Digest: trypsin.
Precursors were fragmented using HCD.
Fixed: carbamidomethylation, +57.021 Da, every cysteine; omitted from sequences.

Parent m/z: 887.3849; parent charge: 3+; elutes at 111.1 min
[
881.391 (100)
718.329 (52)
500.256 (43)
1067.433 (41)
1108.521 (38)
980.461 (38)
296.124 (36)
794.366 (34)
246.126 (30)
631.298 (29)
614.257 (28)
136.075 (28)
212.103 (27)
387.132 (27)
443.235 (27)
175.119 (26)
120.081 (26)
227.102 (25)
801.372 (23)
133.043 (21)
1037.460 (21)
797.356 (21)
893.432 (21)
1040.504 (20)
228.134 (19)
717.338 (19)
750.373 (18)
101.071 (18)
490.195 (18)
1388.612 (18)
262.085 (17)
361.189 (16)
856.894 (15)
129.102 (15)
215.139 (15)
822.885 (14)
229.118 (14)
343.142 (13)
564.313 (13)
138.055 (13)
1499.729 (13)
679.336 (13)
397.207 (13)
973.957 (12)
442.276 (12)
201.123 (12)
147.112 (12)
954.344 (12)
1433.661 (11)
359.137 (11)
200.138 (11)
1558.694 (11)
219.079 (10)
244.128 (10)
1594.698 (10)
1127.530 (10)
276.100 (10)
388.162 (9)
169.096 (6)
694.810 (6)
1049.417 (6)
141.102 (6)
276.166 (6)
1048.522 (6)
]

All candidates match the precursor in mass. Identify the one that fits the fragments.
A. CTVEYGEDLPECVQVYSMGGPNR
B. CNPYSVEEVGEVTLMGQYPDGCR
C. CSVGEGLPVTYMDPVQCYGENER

Choice A (CTVEYGEDLPECVQVYSMGGPNR).

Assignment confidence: confident
Identified fragments:
ion	m/z
Q immonium	101.071
a1	133.043
Y immonium	136.075
y1	175.119
int. VQ-CO	200.138
int. TV	201.123
int. PN	212.103
int. SM	219.079
int. PE	227.102
int. VQ	228.134
int. VE	229.118
b2	262.085
int. SMG	276.100
b3-H2O	343.142
int. PEC	387.132
int. CVQ	388.162
y4	443.235
b4	490.195
y5	500.256
int. PECVQ	614.257
y6	631.298
y7	718.329
y14++	797.356
y8	881.391
b8	954.344
y9	980.461
b9-H2O	1049.417
b9	1067.433
y10	1108.521